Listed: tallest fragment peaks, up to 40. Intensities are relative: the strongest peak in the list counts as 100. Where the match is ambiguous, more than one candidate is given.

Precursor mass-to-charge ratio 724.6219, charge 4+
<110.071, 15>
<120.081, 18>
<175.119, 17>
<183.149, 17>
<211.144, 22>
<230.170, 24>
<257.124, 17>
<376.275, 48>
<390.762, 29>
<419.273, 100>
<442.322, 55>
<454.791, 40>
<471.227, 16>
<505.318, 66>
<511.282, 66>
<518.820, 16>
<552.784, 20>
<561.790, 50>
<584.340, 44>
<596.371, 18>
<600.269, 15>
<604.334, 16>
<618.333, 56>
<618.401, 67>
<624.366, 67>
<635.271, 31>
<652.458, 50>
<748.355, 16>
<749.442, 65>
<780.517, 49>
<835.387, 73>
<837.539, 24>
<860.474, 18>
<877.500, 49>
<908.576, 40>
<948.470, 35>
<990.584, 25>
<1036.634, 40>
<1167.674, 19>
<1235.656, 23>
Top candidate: [+229.1629]-GSHIPENTGIPLMEELISIYC[+57.0215]HR
ID confidence: probable
Other possibilities: -
Monoisotopic mass: 2894.4622 Da; Error: -1.3 ppm; Share of listed intensity explained: 37%; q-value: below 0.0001; From protein: Acyl-CoA dehydrogenase family member 11 (Acad11, Q80XL6); Observed mass: 2894.458 Da
Peak annotations:
mz,ion
110.071,immonium H
175.119,y1
230.170,cleaved tag
471.227,int PLME
511.282,b3
552.784,b9-18^2+
561.790,b9^2+
596.371,a4
600.269,int PLMEE
618.333,b10^2+
624.366,b4
635.271,y4
748.355,y5
835.387,y6
948.470,y7
1235.656,b10

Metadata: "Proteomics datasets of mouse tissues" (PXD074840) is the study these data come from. Species: Mus musculus. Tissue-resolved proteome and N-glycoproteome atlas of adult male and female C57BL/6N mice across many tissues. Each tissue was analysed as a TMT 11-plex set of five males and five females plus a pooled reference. Sample details: strain: C57BL/6N; sex: male and female mixed in TMT set. Digestion of the proteins employed trypsin. Acquisition: HCD on Orbitrap Exploris 240.